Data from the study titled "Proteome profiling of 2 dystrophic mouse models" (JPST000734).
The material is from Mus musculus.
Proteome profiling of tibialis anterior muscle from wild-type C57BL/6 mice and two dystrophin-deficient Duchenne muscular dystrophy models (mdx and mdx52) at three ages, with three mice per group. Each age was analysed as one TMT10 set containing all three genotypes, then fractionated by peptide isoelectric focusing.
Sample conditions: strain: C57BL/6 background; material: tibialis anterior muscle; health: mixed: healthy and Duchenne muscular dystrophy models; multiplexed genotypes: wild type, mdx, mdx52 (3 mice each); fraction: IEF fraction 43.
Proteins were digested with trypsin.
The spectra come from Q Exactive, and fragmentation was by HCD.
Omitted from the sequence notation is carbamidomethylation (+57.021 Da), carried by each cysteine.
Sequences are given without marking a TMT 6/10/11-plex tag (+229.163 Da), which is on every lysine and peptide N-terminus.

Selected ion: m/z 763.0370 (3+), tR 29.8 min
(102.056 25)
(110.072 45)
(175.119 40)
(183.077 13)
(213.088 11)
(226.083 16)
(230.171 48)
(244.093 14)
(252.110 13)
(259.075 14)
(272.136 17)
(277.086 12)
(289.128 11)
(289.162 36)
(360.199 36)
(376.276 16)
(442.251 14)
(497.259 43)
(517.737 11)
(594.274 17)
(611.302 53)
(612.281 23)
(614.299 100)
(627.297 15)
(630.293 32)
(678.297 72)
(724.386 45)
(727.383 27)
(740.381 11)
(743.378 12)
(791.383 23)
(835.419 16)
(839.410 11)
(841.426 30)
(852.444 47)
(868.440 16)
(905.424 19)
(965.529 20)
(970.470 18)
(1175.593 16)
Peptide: M(+15.99)EGDLNE(+14.02)ME(+14.02)IQLNHANR
Confidence in the match: 55%
Precursor neutral mass: 2286.089 Da
Interpreted peaks:
- 614.299: b4-CH4SO
- 678.297: b4
- 611.302: y5
- 230.171: cleaved tag
- 852.444: y7
- 110.072: Imm-H
- 724.386: y6
- 497.259: y4
- 175.119: y1
- 360.199: y3
- 289.162: y2
- 841.426: b6-CH4SO
- 727.383: b5-CH4SO
- 102.056: Imm-E
- 791.383: b5
- 965.529: y8
- 905.424: b6
- 594.274: y5-NH3
- 272.136: y2-NH3
- 835.419: y7-NH3
- 442.251: b2-CH4SO
- 252.110: int(NH)